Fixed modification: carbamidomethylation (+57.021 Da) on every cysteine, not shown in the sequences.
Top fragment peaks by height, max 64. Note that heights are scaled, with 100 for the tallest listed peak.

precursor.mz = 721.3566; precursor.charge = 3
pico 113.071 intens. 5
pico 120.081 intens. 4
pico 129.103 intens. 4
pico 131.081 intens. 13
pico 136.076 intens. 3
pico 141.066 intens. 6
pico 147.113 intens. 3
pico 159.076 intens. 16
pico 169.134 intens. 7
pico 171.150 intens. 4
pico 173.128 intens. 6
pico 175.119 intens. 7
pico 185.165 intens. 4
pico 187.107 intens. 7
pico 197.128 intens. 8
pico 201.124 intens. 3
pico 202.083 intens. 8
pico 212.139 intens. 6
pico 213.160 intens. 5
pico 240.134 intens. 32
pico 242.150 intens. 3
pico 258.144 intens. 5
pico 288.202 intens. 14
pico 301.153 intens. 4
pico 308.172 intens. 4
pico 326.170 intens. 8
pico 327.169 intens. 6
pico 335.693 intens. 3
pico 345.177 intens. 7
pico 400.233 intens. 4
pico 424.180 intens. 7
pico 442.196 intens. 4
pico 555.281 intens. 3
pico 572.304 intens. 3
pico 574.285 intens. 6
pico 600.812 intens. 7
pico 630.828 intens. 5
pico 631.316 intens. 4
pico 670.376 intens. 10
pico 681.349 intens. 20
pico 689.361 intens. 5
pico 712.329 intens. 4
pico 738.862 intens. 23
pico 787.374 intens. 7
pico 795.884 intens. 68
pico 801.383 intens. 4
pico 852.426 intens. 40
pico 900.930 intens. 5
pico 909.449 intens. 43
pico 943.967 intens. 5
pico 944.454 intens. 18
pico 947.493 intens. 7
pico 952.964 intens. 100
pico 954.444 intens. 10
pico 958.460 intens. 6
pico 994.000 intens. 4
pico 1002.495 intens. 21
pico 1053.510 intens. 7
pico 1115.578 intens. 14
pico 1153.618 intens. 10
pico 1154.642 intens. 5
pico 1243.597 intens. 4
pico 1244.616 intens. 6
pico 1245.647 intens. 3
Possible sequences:
* GTVSNLNDTITNFDRNPQR (near certain)
Calculated mass: 2161.0512 Da | Precursor error: -1.5 ppm | Explained intensity: 74% | Bond coverage: 12 of 18
Ion assignments:
- 120.081: imm F
- 131.081: a2
- 141.066: b2-H2O
- 159.076: b2
- 173.128: int(TV-CO)
- 175.119: y1
- 187.107: int(VS)
- 201.124: int(TV)
- 202.083: int(SN)
- 240.134: b3-H2O
- 258.144: b3
- 301.153: int(VSN)
- 327.169: b4-H2O
- 335.693: y5++
- 345.177: b4
- 400.233: y3
- 442.196: b5-NH3
- 555.281: b6-NH3
- 572.304: b6
- 574.285: y9++
- 630.828: y10++
- 670.376: y5
- 681.349: y11++
- 738.862: y12++
- 787.374: y13-NH3++
- 795.884: y13++
- 852.426: y14++
- 900.930: y15-NH3++
- 909.449: y15++
- 943.967: y16-H2O++
- 944.454: y16-NH3++
- 952.964: y16++
- 1002.495: y17++

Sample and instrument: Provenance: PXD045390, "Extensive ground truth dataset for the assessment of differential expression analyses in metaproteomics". Digestion protease: trypsin. Data were collected with HCD fragmentation on Orbitrap Exploris 480.